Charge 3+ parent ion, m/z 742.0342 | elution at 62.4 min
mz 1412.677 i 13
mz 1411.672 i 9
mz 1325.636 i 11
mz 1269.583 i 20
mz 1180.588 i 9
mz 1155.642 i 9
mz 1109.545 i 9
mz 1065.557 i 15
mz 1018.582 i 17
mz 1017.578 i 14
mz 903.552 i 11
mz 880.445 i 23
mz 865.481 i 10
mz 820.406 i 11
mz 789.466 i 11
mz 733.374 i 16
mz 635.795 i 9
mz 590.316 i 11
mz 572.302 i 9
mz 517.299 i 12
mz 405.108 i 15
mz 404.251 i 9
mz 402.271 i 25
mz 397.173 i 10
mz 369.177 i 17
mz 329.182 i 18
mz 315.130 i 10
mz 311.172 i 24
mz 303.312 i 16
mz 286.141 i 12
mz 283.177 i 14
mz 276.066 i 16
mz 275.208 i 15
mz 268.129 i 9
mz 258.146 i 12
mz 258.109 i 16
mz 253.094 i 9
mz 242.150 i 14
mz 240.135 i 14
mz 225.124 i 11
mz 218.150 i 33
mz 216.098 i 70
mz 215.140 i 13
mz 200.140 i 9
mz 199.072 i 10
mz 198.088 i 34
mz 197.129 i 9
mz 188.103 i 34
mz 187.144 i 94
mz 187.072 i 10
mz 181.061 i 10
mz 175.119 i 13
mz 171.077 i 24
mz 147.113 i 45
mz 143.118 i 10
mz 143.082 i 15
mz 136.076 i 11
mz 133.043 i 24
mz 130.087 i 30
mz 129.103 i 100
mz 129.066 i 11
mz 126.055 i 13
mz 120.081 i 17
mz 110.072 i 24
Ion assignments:
120.081  Imm-F
129.103  y1-H2O
130.087  y1-NH3
147.113  y1
188.103  a2
198.088  b2-H2O
199.072  b2-NH3
200.140  y2-H2O
216.098  b2
218.150  y2
240.135  internal VAS-H2O
258.146  internal VAS
268.129  internal EGV-H2O
286.141  internal EGV
311.172  b3-H2O
315.130  internal QEG
329.182  b3
402.271  y4
517.299  y5
733.374  y7
880.445  y8
1065.557  y10
1180.588  y11
1411.672  y14
1412.677  y14 isotope
Likeliest peptide: NTLQEGVASGSDGKFSEDALAK
Assignment confidence: confident
PTMs: none
Precursor mass error: +6.9 ppm
Bond coverage: 11 of 21
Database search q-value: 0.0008
Source protein: Leucine-rich repeat serine/threonine-protein kinase 2 (Lrrk2, Q5S006)
Position in protein: 850-871
Precursor neutral mass: 2223.081 Da
Stretches of unproven order: N1-T2, Q4-A8, S9-S11, G13-K14, S16-E17, A19-L20

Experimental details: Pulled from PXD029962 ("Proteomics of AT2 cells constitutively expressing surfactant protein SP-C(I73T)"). The sample comes from Mus musculus. The protein sample was treated with trypsin for digestion. Setup: Q Exactive HF, HCD.